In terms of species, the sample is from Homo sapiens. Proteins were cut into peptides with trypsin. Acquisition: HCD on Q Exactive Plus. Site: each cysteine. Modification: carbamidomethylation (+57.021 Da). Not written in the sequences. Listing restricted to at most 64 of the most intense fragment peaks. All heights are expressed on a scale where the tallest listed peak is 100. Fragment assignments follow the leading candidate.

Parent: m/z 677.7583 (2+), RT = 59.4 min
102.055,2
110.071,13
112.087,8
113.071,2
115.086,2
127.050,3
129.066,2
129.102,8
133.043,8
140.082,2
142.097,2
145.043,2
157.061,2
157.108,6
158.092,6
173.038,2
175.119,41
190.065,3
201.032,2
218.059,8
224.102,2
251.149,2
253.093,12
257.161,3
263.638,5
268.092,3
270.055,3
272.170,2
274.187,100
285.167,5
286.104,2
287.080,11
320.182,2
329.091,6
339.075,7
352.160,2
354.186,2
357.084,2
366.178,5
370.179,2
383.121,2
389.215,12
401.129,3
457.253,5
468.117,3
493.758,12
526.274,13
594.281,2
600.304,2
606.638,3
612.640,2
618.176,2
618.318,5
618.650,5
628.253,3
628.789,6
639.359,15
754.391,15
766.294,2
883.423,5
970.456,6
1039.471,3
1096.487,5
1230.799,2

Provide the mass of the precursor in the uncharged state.
Subtract 1.00728 from the m/z and multiply the result by 2: 1353.502 Da.

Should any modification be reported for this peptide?
Yes. To be listed: phosphorylation on S3.

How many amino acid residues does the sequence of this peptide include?
It has 11 residues.

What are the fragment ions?
175.119 = y1 | 274.187 = y2 | 389.215 = y3 | 526.274 = y4 | 639.359 = y5 | 320.182 = y5^2+ | 754.391 = y6 | 883.423 = y7 | 970.456 = y8 | 218.059 = b2 | 157.108 = y1-H2O | 158.092 = y1-NH3 | 257.161 = y2-NH3 | 1039.471 = y9-H3PO4 | 1096.487 = y10-H3PO4 | 287.080 = b3-H3PO4 | 618.176 = b6-H3PO4 | 133.043 = a1 | 190.065 = a2 | 251.149 = int. LH | 253.093 = int. HD | 352.160 = int. HDV | 366.178 = int. DLH | 102.055 = immonium E | 110.071 = immonium H | 112.087 = immonium R-NH3

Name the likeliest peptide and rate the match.
CGS[+79.9663]SEDLHDVR
ID confidence: 98%

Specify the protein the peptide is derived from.
Isoform 2 of Hepatoma-derived growth factor-related protein 2 (HDGFL2, Q7Z4V5-2), residues 631 to 641.

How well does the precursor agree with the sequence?
Calculated m/z: 677.7583; error: 0.0 ppm.

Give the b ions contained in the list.
b2.